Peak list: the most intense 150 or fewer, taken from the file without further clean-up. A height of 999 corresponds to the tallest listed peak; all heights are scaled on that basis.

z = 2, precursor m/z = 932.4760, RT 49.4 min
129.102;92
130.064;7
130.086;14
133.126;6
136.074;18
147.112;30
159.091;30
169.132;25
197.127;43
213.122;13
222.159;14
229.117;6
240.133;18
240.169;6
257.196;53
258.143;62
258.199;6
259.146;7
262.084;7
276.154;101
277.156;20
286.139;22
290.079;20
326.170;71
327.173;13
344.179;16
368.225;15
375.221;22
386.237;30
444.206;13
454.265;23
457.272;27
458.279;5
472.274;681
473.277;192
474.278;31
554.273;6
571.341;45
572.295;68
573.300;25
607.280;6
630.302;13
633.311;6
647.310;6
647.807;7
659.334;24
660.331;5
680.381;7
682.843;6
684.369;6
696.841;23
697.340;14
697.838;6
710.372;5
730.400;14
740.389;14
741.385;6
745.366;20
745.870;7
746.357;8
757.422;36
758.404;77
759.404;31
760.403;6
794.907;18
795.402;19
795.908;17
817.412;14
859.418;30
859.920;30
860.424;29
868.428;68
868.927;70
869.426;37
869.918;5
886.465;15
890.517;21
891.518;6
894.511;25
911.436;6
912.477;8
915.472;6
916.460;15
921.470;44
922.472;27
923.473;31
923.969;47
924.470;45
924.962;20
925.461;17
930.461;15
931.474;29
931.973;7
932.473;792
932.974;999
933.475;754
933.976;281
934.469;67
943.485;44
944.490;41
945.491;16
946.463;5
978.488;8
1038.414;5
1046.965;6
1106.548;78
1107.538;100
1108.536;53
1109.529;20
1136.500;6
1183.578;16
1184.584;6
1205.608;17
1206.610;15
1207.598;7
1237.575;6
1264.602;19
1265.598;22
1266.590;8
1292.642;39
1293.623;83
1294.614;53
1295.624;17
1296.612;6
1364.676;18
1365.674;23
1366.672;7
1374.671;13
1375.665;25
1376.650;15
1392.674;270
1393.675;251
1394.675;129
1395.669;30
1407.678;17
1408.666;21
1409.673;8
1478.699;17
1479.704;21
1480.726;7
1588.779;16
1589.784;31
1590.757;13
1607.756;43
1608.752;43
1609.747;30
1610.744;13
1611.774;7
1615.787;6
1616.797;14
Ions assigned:
| m/z | ion |
|---|---|
| 129.102 | y1-H2O |
| 130.086 | y1-NH3 |
| 136.074 | imm(Y) |
| 147.112 | y1 |
| 159.091 | imm(W) |
| 169.132 | VP-CO internal |
| 197.127 | VP internal |
| 229.117 | VE internal |
| 240.169 | b2-NH3 |
| 257.196 | b2 |
| 258.143 | y2-H2O |
| 258.199 | b2+i |
| 259.146 | y2-H2O+i |
| 276.154 | y2 |
| 277.156 | y2+i |
| 326.170 | PVE internal |
| 327.173 | PVE internal+i |
| 368.225 | b3-H2O |
| 375.221 | y3 |
| 386.237 | b3 |
| 444.206 | KEAD internal |
| 454.265 | y4-H2O |
| 457.272 | b4 |
| 458.279 | b4+i |
| 472.274 | y4 |
| 473.277 | y4+i |
| 474.278 | y4+2i |
| 554.273 | b10^2 |
| 571.341 | y5 |
| 572.295 | b5 |
| 573.300 | b5+i |
| 647.310 | b11^2 |
| 647.807 | b11^2+i |
| 659.334 | b6 |
| 660.331 | b6+i |
| 696.841 | b12^2 |
| 697.340 | b12^2+i |
| 697.838 | b12^2+2i |
| 740.389 | b7-H2O |
| 745.366 | b13^2 |
| 745.870 | b13^2+i |
| 757.422 | y6 |
| 758.404 | b7 |
| 759.404 | b7+i |
| 760.403 | b7+2i |
| 794.907 | b14^2 |
| 795.402 | b14^2+i |
| 795.908 | b14^2+2i |
| 859.418 | b15^2 |
| 859.920 | b15^2+i |
| 860.424 | b15^2+2i |
| 868.428 | y15^2 |
| 868.927 | y15^2+i |
| 869.426 | y15^2+2i |
| 886.465 | y7 |
| 921.470 | b8 |
| 922.472 | b8+i |
| 923.473 | precursor-H2O^2 |
| 923.969 | precursor-NH3^2 |
| 924.470 | precursor-NH3^2+i |
| 932.473 | precursor^2 |
| 932.974 | precursor^2+i |
| 933.475 | precursor^2+2i |
| 933.976 | precursor^2+3i |
| 943.485 | y8 |
| 944.490 | y8+i |
| 945.491 | y8+2i |
| 978.488 | b9 |
| 1106.548 | y9 |
| 1107.538 | b10 |
| 1108.536 | b10+i |
| 1205.608 | y10 |
| 1206.610 | y10+i |
| 1292.642 | y11 |
| 1293.623 | b11 |
| 1364.676 | a12 |
| 1365.674 | a12+i |
| 1366.672 | a12+2i |
| 1374.671 | b12-H2O |
| 1375.665 | b12-NH3 |
| 1392.674 | b12 |
| 1393.675 | b12+i |
| 1394.675 | b12+2i |
| 1395.669 | b12+3i |
| 1407.678 | y12 |
| 1478.699 | y13 |
| 1479.704 | y13+i |
| 1588.779 | b14 |
| 1607.756 | y14 |
| 1608.752 | y14+i |
| 1609.747 | y14+2i |
| 1610.744 | y14+3i |
Candidate: KKEADSVYGEWVPVEK
How sure: 99%
Molecular formula: C85H130N20O27
Cleavages seen: 15 of 15
Protein: Protein SON (SON, P18583)
Organism: Homo sapiens
Neutral mass: 1862.937 Da

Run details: Sample origin: Homo sapiens. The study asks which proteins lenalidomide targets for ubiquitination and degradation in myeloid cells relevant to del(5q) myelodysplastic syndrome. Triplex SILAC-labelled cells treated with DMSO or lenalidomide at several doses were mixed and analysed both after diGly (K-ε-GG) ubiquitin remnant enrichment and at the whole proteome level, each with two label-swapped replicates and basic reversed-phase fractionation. Sample details: extract: whole proteome; method: triplex SILAC (light/medium/heavy), basic reversed-phase fractionation, Q Exactive; silac mix: light lenalidomide 1 uM, medium lenalidomide 10 uM, heavy DMSO; fraction: 21. The enzyme used for digestion was trypsin. The method of fragmentation was HCD.